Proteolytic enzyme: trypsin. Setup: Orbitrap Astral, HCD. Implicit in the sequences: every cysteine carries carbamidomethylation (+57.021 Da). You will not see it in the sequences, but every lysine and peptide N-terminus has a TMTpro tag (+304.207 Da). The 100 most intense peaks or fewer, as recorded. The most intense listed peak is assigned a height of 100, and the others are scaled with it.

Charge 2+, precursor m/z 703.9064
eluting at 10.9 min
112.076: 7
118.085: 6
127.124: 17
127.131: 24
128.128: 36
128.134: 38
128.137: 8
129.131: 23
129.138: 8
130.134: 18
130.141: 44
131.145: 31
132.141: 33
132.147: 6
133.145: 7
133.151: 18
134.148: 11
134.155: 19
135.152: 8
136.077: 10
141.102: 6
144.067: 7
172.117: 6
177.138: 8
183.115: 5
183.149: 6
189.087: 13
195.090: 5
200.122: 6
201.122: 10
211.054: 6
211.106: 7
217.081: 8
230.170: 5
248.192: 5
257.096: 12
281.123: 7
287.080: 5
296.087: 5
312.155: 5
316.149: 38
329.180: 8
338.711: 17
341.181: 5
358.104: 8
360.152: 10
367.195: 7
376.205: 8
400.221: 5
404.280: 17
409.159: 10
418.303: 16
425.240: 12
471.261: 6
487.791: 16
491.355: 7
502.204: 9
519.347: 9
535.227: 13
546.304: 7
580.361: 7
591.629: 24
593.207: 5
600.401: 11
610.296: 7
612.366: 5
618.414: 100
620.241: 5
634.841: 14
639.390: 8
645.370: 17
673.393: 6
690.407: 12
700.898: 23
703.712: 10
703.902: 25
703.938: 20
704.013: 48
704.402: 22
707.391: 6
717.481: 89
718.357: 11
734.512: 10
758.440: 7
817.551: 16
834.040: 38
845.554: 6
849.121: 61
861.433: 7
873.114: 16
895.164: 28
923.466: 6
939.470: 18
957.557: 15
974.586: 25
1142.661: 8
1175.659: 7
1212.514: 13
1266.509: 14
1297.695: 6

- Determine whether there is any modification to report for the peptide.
  No, none.

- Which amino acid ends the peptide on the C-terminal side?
  Valine (V).

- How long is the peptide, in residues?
  10 residues in total.

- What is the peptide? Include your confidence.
  ITVVQEVDTV
Estimated probability: 99%

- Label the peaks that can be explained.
  118.085 = y1, 127.124 = reporter, 127.131 = reporter, 128.128 = reporter, 128.134 = reporter, 128.137 = reporter, 129.131 = reporter, 129.138 = reporter, 130.134 = reporter, 130.141 = reporter, 131.145 = reporter, 132.141 = reporter, 132.147 = reporter, 133.145 = reporter, 133.151 = reporter, 134.148 = reporter, 134.155 = reporter, 135.152 = reporter, 201.122 = y2-H2O, 316.149 = y3-H2O, 418.303 = b1, 491.355 = a2, 519.347 = b2, 600.401 = b3-H2O, 618.414 = b3, 717.481 = b4, 817.551 = a5, 845.554 = b5, 957.557 = b6-NH3, 974.586 = b6

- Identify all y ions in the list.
  y1.

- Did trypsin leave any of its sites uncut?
  None.

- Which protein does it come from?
  Glycerol-3-phosphate dehydrogenase [NAD(+)], cytoplasmic (GPD1, P21695), residues 188 to 197.